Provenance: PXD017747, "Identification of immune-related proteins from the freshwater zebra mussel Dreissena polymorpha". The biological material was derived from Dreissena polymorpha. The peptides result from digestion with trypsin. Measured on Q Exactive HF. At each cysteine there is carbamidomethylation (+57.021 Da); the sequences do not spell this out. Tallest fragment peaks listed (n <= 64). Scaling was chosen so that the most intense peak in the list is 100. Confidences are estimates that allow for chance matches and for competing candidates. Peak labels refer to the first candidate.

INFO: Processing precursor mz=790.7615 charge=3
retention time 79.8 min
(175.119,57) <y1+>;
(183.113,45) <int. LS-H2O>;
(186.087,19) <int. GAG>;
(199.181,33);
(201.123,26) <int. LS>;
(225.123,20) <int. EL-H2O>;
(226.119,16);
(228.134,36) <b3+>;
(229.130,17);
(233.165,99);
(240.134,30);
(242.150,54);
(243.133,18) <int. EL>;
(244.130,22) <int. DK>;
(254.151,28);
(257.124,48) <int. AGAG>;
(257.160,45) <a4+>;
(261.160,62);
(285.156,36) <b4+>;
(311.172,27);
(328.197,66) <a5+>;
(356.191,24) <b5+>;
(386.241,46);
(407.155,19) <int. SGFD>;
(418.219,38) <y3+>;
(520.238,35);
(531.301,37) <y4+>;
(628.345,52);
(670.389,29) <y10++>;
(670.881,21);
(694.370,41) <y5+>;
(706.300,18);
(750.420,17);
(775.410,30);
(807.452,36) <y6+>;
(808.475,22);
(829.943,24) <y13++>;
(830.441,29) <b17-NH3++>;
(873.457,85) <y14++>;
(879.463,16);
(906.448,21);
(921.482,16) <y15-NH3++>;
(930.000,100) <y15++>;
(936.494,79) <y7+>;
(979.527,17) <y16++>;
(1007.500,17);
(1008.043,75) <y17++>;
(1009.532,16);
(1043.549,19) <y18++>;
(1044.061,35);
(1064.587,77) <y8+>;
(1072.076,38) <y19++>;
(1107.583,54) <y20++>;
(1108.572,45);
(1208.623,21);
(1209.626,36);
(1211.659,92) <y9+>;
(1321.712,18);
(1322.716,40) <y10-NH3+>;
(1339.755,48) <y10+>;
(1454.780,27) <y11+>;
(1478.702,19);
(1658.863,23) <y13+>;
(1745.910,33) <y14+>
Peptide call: GVAGAGVLSGFDKFKELYLGWR
Estimated probability: 99%
Mods: none
Chemical formula: C112H168N28O29
Monoisotopic mass: 2369.2532 Da
Precursor mass error: +4.0 ppm
Backbone bonds with an ion: 18 of 21
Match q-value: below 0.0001
Species: Dreissena polymorpha